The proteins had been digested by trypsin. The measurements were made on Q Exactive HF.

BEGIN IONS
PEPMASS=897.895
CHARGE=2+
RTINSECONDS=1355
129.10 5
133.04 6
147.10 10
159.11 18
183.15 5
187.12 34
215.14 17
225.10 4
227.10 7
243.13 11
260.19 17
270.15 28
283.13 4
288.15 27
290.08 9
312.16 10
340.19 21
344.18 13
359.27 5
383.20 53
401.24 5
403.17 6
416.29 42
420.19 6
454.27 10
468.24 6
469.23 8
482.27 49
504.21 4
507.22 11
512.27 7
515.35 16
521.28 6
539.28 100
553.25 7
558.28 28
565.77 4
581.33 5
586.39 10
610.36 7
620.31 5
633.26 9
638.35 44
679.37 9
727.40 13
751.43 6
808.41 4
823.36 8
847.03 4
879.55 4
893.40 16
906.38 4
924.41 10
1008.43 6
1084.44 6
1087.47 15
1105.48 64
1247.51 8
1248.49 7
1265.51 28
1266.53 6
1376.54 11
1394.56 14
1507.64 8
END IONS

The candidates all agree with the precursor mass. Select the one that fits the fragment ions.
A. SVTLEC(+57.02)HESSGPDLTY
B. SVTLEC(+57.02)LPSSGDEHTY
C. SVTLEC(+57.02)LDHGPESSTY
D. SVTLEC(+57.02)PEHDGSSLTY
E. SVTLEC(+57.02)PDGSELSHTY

Candidate E: SVTLEC(+57.02)PDGSELSHTY.

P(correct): 99%
Fragment assignments: 283.13 y2; 420.19 y3; 507.22 y4; 620.31 y5; 893.40 y8; 1008.43 y9; 1105.48 y10; 553.25 y10^2; 1265.51 y11; 633.26 y11^2; 1394.56 y12; 1507.64 y13; 288.15 b3; 401.24 b4; 1087.47 y10-H2O; 1247.51 y11-H2O; 1376.54 y12-H2O; 270.15 b3-H2O; 512.27 b5-H2O; 159.11 a2; 344.18 int. TLE; 403.17 int. LEC(+57.02); 504.21 int. TLEC(+57.02); 133.04 immonium C(cam)